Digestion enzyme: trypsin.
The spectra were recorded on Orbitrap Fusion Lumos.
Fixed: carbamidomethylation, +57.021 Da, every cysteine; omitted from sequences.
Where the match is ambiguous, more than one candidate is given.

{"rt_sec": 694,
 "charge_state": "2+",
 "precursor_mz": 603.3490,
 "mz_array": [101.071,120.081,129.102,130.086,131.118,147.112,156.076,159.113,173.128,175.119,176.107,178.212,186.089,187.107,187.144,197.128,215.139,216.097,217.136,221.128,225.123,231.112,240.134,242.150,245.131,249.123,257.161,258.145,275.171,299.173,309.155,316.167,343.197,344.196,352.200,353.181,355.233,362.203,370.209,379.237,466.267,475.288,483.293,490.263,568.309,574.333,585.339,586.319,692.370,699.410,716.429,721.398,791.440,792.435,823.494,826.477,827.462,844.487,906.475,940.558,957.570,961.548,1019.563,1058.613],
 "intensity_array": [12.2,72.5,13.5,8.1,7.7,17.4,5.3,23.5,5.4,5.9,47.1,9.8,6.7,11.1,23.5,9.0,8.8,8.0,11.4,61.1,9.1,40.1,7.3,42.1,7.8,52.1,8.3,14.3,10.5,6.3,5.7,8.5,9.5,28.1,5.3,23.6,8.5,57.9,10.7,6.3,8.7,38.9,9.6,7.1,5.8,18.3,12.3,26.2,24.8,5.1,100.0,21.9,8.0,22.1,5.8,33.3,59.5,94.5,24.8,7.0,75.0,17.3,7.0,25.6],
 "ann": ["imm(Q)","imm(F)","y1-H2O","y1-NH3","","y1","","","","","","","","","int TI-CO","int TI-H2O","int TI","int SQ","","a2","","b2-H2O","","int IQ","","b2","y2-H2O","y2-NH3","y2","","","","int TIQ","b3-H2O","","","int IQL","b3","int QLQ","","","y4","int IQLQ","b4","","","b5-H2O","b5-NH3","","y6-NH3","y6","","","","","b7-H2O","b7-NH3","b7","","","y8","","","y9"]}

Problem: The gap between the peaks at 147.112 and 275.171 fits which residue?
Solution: The distance between the peaks is 128.059, which fits the residue mass of glutamine (Q), 128.059.

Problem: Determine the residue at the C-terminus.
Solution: Lysine (K).

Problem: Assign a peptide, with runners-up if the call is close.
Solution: FTIQLQLSQK
How sure: 0.99

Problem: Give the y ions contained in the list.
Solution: y1, y2, y4, y6, y8 and y9.